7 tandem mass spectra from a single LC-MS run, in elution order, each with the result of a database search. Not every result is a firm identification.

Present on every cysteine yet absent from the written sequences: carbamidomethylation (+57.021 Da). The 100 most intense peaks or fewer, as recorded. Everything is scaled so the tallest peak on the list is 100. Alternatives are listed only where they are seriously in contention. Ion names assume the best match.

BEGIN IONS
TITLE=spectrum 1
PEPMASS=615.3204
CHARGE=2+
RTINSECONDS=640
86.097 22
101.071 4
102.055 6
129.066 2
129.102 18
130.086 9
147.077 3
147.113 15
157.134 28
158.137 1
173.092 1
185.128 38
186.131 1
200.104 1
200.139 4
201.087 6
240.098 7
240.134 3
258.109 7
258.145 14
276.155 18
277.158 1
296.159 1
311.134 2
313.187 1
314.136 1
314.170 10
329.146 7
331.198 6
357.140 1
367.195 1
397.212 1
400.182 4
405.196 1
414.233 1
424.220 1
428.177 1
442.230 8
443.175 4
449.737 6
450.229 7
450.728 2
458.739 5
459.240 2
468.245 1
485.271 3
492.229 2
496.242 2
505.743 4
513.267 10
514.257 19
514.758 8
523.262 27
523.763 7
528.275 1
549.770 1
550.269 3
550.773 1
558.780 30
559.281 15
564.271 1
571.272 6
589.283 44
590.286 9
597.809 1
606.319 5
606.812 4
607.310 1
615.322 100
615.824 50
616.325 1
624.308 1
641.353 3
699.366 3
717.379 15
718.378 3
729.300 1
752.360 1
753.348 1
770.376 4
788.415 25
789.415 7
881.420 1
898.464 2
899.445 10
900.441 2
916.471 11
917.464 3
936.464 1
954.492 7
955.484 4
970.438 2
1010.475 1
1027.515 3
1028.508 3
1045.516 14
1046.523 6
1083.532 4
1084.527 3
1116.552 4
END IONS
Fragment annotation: none made
Proposed peptides: unknown

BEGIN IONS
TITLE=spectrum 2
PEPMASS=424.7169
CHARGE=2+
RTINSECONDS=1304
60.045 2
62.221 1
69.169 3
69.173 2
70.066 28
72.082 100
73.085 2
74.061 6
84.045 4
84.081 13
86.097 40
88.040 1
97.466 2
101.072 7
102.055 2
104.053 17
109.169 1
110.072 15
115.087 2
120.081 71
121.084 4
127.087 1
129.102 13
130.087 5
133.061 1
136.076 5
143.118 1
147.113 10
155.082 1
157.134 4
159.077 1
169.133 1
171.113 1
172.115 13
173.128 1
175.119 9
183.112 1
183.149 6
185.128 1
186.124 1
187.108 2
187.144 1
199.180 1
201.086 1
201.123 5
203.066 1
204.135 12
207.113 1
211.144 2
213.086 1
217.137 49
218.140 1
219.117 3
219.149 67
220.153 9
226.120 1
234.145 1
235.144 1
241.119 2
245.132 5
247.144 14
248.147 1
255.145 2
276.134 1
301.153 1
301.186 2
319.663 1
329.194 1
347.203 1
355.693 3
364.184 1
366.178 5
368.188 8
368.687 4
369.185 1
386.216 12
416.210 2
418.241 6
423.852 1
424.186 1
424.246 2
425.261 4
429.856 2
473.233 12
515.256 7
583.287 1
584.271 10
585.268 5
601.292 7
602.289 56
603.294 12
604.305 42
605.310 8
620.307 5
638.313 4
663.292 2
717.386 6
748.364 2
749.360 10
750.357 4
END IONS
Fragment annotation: 175.119 = y1 +R, 329.194 = y3 +GP, 386.216 = y4 +G, 515.256 = y5 +E, 602.289 = y6 +S, 749.360 = y7 +F, 247.144 = b2 +VF, 255.145 = y2-NH3, 366.178 = y7-H2O++, 219.149 = a2, 127.087 = internal GP-CO, 155.082 = internal GP, 60.045 = imm. S, 70.066 = imm. P, 72.082 = imm. V, 84.045 = imm. E-H2O, 102.055 = imm. E, 120.081 = imm. F, 73.085 = imm. V isotope, 121.084 = imm. F isotope, 220.153 = a2 isotope, 248.147 = b2 isotope, 603.294 = y6 isotope, 750.357 = y7 isotope
Proposed peptides:
1. VFSEGGPR - probable

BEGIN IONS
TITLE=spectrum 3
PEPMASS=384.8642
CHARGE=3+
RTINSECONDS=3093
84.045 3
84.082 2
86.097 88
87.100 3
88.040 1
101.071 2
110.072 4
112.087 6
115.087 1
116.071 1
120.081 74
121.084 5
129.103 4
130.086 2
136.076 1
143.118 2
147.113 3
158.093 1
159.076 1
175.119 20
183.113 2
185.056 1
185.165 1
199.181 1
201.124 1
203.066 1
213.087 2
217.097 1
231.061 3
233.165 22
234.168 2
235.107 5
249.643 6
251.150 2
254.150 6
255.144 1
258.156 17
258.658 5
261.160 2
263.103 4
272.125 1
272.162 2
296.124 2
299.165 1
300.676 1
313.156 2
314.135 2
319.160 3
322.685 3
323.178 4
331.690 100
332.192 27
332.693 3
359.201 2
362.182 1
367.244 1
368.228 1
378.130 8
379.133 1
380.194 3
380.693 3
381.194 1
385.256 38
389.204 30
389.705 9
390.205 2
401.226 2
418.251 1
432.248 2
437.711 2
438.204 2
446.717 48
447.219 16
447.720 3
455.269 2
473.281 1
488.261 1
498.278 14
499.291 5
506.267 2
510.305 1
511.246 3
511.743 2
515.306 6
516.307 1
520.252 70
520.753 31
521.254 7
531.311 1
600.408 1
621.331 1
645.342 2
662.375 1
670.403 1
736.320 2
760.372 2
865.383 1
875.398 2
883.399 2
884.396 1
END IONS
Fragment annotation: none made
Proposed peptides: not identified

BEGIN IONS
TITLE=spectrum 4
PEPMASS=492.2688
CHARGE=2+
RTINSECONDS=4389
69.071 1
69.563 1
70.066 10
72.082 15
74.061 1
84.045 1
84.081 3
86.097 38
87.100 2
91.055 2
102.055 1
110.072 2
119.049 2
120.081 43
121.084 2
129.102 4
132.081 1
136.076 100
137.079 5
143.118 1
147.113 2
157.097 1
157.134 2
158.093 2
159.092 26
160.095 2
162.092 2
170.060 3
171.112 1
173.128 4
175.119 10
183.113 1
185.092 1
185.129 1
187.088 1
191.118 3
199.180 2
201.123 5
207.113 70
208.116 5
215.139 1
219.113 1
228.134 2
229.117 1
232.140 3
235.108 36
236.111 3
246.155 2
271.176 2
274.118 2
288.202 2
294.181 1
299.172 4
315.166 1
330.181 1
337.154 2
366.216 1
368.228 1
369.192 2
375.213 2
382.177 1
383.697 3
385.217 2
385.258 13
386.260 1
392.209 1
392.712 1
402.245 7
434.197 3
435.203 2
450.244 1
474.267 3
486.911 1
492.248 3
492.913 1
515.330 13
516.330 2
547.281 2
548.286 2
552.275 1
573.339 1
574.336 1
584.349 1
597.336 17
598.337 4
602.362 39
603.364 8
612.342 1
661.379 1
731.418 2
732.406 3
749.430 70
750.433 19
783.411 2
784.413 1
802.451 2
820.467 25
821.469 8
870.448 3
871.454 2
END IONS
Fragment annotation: 175.119 = y1 +R, 288.202 = y2 +I, 385.258 = y3 +P, 597.336 = y5 +PD, 299.172 = y5++, 783.411 = y6 +W, 392.209 = y6++, 870.448 = y7 +S, 201.123 = b2 +IS, 158.093 = y1-NH3, 271.176 = y2-NH3, 368.228 = y3-NH3, 383.697 = y6-NH3++, 183.113 = b2-H2O, 369.192 = b3-H2O, 173.128 = a2, 70.066 = imm. P, 86.097 = imm. L/I, 159.092 = imm. W, 87.100 = imm. L/I isotope, 160.095 = imm. W isotope, 386.260 = y3 isotope, 392.712 = y6++ isotope, 598.337 = y5 isotope, 784.413 = y6 isotope, 871.454 = y7 isotope
Proposed peptides:
1. ISWPDPIR - probable

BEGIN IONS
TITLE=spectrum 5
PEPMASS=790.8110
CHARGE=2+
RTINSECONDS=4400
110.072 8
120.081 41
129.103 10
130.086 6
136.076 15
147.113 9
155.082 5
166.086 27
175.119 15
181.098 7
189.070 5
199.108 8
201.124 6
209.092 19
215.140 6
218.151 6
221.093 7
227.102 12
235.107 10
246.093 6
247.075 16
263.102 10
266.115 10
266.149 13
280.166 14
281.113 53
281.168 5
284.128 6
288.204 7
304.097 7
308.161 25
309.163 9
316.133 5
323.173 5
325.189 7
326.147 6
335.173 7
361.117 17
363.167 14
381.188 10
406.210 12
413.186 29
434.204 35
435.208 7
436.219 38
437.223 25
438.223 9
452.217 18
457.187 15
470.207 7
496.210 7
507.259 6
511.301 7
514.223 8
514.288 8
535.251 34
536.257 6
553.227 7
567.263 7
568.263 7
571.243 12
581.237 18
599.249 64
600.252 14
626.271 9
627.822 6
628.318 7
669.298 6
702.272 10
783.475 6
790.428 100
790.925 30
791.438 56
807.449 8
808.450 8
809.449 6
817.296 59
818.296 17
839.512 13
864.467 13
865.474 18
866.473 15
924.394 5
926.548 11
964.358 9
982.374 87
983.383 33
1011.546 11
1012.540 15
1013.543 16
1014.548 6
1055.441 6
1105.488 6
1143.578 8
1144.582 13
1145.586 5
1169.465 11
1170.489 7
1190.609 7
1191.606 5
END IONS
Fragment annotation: 166.086 = y1 +F, 281.113 = y2 +D, 982.374 = y11, 284.128 = b3 +EGP, 599.249 = b6 +PSM, 924.394 = b11, 1055.441 = b12 +M, 1169.465 = b14 +GG, 263.102 = y2-H2O, 964.358 = y11-H2O, 266.115 = b3-H2O, 363.167 = b4-H2O, 581.237 = b6-H2O, 246.093 = internal GGM, 304.097 = internal GMD, 316.133 = internal PSM, 326.147 = internal PGGGG, 361.117 = internal GGMD, 413.186 = internal PPSM, 457.187 = internal PGGGGM, 470.207 = internal PSMPG, 567.263 = internal PPSMPG, 120.081 = imm. F, 600.252 = b6 isotope, 983.383 = y11 isotope
Proposed peptides:
1. EGPPSMPGGGGMGGMDF - probable

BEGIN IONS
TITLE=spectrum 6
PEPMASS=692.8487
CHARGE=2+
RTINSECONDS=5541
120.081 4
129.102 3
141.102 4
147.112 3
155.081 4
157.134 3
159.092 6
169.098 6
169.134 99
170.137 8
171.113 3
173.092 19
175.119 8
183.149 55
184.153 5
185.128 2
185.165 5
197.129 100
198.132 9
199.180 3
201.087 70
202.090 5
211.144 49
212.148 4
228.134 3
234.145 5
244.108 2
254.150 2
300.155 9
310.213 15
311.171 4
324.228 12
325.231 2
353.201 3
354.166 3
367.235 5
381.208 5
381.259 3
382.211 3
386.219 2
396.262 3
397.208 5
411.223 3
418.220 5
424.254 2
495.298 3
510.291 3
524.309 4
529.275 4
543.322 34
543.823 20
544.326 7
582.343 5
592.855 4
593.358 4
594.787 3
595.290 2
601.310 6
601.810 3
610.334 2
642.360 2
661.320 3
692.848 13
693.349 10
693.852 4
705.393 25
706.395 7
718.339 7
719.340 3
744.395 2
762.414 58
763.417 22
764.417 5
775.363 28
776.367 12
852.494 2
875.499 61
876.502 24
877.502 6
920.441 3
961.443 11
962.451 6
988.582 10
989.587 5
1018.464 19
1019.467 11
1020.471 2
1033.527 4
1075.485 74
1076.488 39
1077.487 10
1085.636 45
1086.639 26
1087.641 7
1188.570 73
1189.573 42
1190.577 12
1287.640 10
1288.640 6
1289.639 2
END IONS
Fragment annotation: none made
Proposed peptides: unknown

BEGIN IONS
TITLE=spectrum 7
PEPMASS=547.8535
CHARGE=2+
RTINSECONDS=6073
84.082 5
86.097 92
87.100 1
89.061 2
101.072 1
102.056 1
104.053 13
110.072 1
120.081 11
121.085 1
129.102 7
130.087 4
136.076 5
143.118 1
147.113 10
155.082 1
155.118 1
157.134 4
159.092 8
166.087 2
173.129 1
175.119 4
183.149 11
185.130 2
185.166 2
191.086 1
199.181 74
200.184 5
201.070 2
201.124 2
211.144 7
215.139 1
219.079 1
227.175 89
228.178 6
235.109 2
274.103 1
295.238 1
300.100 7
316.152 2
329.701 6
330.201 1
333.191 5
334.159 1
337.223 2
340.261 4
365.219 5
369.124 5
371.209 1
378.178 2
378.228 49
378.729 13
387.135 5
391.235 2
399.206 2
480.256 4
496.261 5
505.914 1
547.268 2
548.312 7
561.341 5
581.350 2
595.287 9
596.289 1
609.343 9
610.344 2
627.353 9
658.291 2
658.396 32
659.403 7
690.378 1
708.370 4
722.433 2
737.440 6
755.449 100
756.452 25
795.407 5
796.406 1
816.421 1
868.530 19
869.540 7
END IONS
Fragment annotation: none made
Proposed peptides: no confident match

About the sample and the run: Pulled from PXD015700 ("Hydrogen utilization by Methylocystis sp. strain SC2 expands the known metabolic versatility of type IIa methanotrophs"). Derived from Methylocystis hydrogenophila. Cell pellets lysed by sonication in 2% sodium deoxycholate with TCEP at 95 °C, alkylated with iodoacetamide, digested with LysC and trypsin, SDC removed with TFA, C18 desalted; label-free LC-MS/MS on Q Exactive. The sample: strain: SC2; material: cells. Proteolysis: trypsin. Note that the instrument was Q Exactive.